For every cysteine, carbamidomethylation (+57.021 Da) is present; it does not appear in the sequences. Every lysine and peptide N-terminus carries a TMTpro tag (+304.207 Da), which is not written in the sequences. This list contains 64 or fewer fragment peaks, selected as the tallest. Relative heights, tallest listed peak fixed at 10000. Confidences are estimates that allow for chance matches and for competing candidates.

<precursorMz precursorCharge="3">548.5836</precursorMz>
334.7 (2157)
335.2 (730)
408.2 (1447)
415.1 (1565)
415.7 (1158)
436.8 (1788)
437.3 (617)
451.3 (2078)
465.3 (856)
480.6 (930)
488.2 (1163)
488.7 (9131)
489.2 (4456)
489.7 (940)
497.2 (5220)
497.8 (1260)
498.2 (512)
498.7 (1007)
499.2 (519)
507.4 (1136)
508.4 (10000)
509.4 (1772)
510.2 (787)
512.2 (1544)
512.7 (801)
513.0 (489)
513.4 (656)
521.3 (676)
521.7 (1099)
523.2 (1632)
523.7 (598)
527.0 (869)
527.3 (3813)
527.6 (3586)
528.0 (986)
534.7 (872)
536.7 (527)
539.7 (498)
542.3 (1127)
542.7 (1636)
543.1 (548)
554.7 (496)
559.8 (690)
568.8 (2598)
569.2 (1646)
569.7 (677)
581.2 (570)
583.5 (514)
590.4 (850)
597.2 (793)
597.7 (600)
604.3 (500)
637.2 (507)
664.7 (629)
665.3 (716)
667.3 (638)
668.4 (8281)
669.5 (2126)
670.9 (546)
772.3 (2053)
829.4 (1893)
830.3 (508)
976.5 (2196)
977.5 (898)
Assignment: CCM(+15.99)GM(+15.99)CGK
Match confidence: confident
Mods: oxidation on M3 and oxidation on M5
Formula: C51[13C]14H112N14[15N]4O20S5
Theoretical neutral mass: 1642.7255 Da
Mass error: +2.1 ppm
Explained intensity: 52%
Bond coverage: 6 of 7
Assigned peaks: 334.7 y3²⁺, 408.2 y4²⁺, 415.1 b4²⁺, 436.8 y5²⁺, 451.3 y1, 465.3 b1, 488.7 b5²⁺, 508.4 y2, 509.4 y2+i, 542.7 precursor-H2O³⁺, 559.8 b6-H2O²⁺, 568.8 b6²⁺, 590.4 y7²⁺, 668.4 y3, 669.5 y3+i, 772.3 b3, 829.4 b4, 830.3 b4+i, 976.5 b5, 977.5 b5+i

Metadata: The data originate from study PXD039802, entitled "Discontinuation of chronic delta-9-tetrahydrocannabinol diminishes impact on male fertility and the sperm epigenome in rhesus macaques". Taxonomy: Macaca mulatta. Adult male rhesus macaques consumed daily THC edibles with stepwise dose increases, then stopped THC; each animal served as its own control. Seminal fluid was sampled before THC, at moderate and heavy THC doses, and after discontinuation, and compared by TMT quantitative proteomics. Conditions of this sample: run type: fraction series; material: seminal fluid; mixed conditions: pre-THC, moderate THC, heavy THC and post-discontinuation samples plus pooled reference. Protease used: trypsin. Instrument of acquisition: Orbitrap Fusion. The fragment scans are low resolution (about ±0.5 m/z).